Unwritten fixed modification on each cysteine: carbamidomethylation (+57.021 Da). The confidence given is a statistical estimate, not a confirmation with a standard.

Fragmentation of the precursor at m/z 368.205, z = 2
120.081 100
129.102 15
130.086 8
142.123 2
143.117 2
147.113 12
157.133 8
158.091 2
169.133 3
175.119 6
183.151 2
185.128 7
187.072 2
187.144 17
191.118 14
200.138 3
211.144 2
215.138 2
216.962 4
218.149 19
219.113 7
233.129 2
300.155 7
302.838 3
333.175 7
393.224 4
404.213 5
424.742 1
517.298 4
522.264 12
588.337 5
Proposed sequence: FALADAK [99%]
Chemical formula: C34H54N8O10 | Calculated mass: 734.3963 Da | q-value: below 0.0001 | Protein: NADPH:quinone reductase (qor, B4EYI5) | Position in protein: 302-308 | Taxon: Proteus mirabilis | Neutral mass: 734.395 Da
Peak labels: immonium F = 120.081 | y1-H2O = 129.102 | y1-NH3 = 130.086 | y1 = 147.113 | internal AL-CO = 157.133 | internal AL = 185.128 | internal AD = 187.072 | a2 = 191.118 | y2-H2O = 200.138 | y2 = 218.149 | b2 = 219.113 | internal LAD = 300.155 | y3 = 333.175 | y4 = 404.213 | y5 = 517.298 | y6 = 588.337

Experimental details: Species listed for the study: Candida albicans and Proteus mirabilis HI4320. Recorded for this sample: strain: HI4320; medium: KBM cell culture medium; treatment: none (unconditioned medium); time: 5 h. The protein sample was treated with trypsin for digestion. Recorded on Q Exactive HF.